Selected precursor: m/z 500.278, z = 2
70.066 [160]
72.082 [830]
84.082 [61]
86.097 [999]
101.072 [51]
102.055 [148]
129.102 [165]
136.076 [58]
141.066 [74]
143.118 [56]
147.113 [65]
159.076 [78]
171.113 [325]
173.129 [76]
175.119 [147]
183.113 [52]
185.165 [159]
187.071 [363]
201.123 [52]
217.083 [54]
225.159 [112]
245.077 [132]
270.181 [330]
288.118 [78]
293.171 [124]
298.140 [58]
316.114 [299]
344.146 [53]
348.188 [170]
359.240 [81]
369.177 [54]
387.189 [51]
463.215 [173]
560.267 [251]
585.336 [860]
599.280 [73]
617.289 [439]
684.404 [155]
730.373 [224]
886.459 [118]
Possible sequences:
#1 IGVIGPN[Deamidated]GSGK (99%)
PTMs: deamidation on N7 | Monoisotopic mass: 998.5397 Da | Explained intensity: 57% | Backbone bonds with an ion: 8 of 10 | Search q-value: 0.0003 | Protein's organism: Myxococcus xanthus | Precursor neutral mass: 998.541 Da | Order not fixed by the main ion series: G8-G10
Annotation:
70.066 [160] = imm P
72.082 [830] = imm V
84.082 [61] = imm K-NH3
86.097 [999] = imm L/I
101.072 [51] = ?
102.055 [148] = ?
129.102 [165] = y1-H2O
136.076 [58] = ?
141.066 [74] = ?
143.118 [56] = a2
147.113 [65] = y1
159.076 [78] = ?
171.113 [325] = b2
173.129 [76] = ?
175.119 [147] = ?
183.113 [52] = ?
185.165 [159] = ?
187.071 [363] = ?
201.123 [52] = ?
217.083 [54] = ?
225.159 [112] = ?
245.077 [132] = ?
270.181 [330] = b3
288.118 [78] = ?
293.171 [124] = ?
298.140 [58] = ?
316.114 [299] = ?
344.146 [53] = ?
348.188 [170] = y4
359.240 [81] = ?
369.177 [54] = ?
387.189 [51] = ?
463.215 [173] = y5
560.267 [251] = y6
585.336 [860] = ?
599.280 [73] = y7-H2O
617.289 [439] = y7
684.404 [155] = ?
730.373 [224] = y8
886.459 [118] = y10

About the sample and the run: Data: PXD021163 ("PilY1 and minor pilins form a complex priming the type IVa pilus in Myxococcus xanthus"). Taxon: Myxococcus xanthus DK 1622. Sample details: strain: DK1622 derivative. Cleavage enzyme: trypsin. Source instrument: Q Exactive.